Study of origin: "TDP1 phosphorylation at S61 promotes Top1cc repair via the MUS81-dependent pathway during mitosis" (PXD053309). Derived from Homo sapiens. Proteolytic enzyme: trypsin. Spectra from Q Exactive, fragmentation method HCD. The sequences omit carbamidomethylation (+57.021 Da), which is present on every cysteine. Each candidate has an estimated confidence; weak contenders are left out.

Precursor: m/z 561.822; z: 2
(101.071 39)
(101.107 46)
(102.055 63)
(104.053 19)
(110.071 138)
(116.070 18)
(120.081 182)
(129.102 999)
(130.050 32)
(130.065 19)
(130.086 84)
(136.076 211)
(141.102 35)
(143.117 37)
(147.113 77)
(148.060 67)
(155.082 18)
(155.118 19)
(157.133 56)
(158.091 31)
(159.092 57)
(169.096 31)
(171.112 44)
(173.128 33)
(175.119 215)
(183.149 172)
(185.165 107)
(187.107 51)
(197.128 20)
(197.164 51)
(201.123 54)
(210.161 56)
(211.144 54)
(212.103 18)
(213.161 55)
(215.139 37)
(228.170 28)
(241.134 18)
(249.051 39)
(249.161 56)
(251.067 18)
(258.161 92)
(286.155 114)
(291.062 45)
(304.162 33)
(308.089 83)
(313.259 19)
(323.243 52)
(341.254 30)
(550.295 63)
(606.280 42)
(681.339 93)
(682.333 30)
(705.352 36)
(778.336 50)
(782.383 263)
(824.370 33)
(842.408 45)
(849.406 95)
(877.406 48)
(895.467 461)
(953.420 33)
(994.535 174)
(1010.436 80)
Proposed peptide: KVITMFVQ(deam)R 0.98
Molecular formula: C51H87N13O13S | Matched intensity: 34% | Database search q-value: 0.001 | Protein match: X-ray repair cross-complementing protein 5 (XRCC5, P13010) | Position in protein: 36-44 | Species: Homo sapiens
Fragment ions: y1 = 175.119; y2 = 304.162; y4 = 550.295; y5 = 681.339; y6 = 782.383; y7 = 895.467; y8 = 994.535; b2 = 228.170; b3 = 341.254; y1-NH3 = 158.091; b2-H2O = 210.161; b2-NH3 = 211.144; b3-H2O = 323.243; a1 = 101.107; a3 = 313.259; imm. M = 104.053; imm. F = 120.081